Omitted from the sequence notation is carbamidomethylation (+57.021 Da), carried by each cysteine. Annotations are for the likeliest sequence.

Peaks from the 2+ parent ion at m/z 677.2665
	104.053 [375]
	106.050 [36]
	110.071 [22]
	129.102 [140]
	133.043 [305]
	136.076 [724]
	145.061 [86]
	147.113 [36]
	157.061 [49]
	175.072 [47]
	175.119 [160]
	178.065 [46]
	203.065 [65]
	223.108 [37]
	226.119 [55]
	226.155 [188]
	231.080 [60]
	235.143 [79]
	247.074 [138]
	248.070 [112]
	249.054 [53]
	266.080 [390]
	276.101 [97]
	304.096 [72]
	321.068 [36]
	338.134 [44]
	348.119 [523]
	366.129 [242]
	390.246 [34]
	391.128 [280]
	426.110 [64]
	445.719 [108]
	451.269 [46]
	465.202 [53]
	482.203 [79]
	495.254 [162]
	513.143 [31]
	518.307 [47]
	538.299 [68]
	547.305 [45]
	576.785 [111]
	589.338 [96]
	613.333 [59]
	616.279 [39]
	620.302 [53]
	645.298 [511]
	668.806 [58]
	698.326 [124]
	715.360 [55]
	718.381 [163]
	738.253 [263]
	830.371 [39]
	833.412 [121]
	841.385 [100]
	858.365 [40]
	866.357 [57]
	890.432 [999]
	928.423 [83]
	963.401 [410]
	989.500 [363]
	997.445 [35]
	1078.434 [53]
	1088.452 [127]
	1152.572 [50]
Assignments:
- 104.053: Imm-M
- 106.050: y(1)
- 133.043: Imm-C(cam)
- 145.061: b(2)
- 248.070: y(2)-H2O
- 266.080: y(2)
- 276.101: b(3)
- 304.096: int GMD
- 391.128: b(4)
- 426.110: y(3)
- 451.269: int PKPQ
- 482.203: y(8)++
- 513.143: y(4)
- 538.299: int PKPQS
- 616.279: b(6)
- 698.326: int PKPQSC
- 738.253: y(6)
- 841.385: b(8)
- 866.357: y(7)
- 928.423: b(9)
- 963.401: y(8)
- 1078.434: y(9)
- 1088.452: b(10)
Rank 1: SGMDPKPQSCCS
Est. probability: 99%
Elemental formula: C51H84N16O21S3; Calculated mass: 1352.5159 Da; Intensity explained: 36%; Bond coverage: 9 of 11; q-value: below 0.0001; Precursor neutral mass: 1352.518 Da; Residues the ladder does not order: S1-G2, P7-Q8

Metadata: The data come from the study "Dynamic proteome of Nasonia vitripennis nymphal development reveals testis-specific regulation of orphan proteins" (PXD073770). Species: Nasonia vitripennis. Proteins were subjected to digestion with trypsin. The mass spectrometer used for acquisition was Q Exactive HF.